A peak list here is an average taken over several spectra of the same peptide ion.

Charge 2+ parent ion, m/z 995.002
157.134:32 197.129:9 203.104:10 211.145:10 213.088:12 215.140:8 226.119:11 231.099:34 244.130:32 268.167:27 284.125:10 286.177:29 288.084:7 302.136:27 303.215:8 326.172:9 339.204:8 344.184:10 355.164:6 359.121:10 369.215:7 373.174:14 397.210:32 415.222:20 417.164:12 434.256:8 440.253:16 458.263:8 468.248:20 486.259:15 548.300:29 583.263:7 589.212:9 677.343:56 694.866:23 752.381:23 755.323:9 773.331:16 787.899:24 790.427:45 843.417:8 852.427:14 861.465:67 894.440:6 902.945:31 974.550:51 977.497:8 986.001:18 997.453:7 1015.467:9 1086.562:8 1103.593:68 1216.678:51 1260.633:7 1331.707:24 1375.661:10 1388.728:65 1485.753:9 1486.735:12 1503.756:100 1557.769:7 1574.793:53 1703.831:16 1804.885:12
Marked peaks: 303.215 is y2 +RK, 434.256 is y3 +M, 548.300 is y4 +N, 677.343 is y5 +E, 790.427 is y6 +I, 861.465 is y7 +A, 974.550 is y8 +L, 1103.593 is y9 +E, 1216.678 is y10 +I, 1331.707 is y11 +D, 1388.728 is y12 +G, 694.866 is y12 2+, 1503.756 is y13 +N(deam), 752.381 is y13 2+, 1574.793 is y14 +A, 787.899 is y14 2+, 1703.831 is y15 +E, 852.427 is y15 2+, 1804.885 is y16 +T, 902.945 is y16 2+, 286.177 is b3 +ALT, 415.222 is b4 +E, 486.259 is b5 +A, 773.331 is b8 +N(deam)GD, 1015.467 is b10 +IE, 1086.562 is y9-NH3, 1485.753 is y13-H2O, 1486.735 is y13-NH3, 1557.769 is y14-NH3, 894.440 is y16-NH3 2+, 268.167 is b3-H2O, 397.210 is b4-H2O, 468.248 is b5-H2O, 755.323 is b8-H2O, 997.453 is b10-H2O, 157.134 is a2, 458.263 is a5, 986.001 is precursor-H2O 2+, 197.129 is internal LT-H2O, 203.104 is internal TE-CO, 213.088 is internal TE-H2O, 215.140 is internal LT, 231.099 is internal TE, 284.125 is internal TEA-H2O, 288.084 is internal N(deam)GD, 302.136 is internal TEA, 326.172 is internal LTE-H2O, 344.184 is internal LTE, 359.121 is internal AN(deam)GD, 417.164 is internal TEAN(deam)
Best hit: ALTEAN(deam)GDIELAIENMRK
Confidence: very strong, 99%
Modifications: deamidation on N6

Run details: The analysed material came from Escherichia coli. Spectra were acquired by HCD fragmentation.